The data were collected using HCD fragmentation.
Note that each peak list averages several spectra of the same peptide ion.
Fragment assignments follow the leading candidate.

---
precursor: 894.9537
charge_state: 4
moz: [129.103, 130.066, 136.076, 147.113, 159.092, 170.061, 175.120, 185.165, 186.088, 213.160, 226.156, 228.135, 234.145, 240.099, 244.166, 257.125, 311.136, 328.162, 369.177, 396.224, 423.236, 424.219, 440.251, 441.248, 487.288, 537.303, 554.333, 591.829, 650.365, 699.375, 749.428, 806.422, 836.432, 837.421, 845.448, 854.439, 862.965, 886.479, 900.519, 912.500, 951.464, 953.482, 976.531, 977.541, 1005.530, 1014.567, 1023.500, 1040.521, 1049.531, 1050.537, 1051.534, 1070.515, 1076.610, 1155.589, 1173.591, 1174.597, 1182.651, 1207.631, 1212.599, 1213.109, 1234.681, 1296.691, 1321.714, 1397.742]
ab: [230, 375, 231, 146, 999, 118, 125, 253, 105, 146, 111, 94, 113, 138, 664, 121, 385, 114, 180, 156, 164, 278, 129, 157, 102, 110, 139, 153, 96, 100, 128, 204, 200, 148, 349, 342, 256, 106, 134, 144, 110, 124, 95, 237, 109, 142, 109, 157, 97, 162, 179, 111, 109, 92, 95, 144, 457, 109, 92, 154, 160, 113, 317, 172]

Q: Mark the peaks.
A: 129.103 y1-H2O, 147.113 y1, 159.092 immonium W, 185.165 internal VI-CO, 186.088 internal AN, 213.160 internal VI, 226.156 y2-H2O, 228.135 internal IN, 240.099 b2-NH3, 244.166 y2, 257.125 b2, 311.136 b3-NH3, 328.162 b3, 423.236 b4-H2O, 424.219 b4-NH3, 441.248 b4, 487.288 y5, 537.303 b5-NH3, 554.333 b5, 591.829 y12 2+, 650.365 b6-H2O, 699.375 y14 2+, 806.422 y16 2+, 836.432 b8-H2O, 837.421 b8-H2O isotope, 854.439 b8, 862.965 y17 2+, 900.519 y9, 912.500 y18 2+, 1005.530 y20 2+, 1014.567 y10, 1023.500 b9-NH3, 1040.521 b9, 1182.651 y12, 1212.599 y24 2+, 1213.109 y24 2+ isotope, 1296.691 y13, 1397.742 y14

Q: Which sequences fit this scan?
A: QQALINGEWLDANNGEVIDVTNPANGDKLGSVPK (0.99)

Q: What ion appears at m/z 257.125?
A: The annotation at m/z 257.125 is b2, which stands for the first 2 residues (QQ), charge 1+.

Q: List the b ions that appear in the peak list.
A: b2, b3, b4, b5, b8 and b9.

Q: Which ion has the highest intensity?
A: The peak at m/z 159.092 belongs to immonium W, i.e. the immonium ion of tryptophan.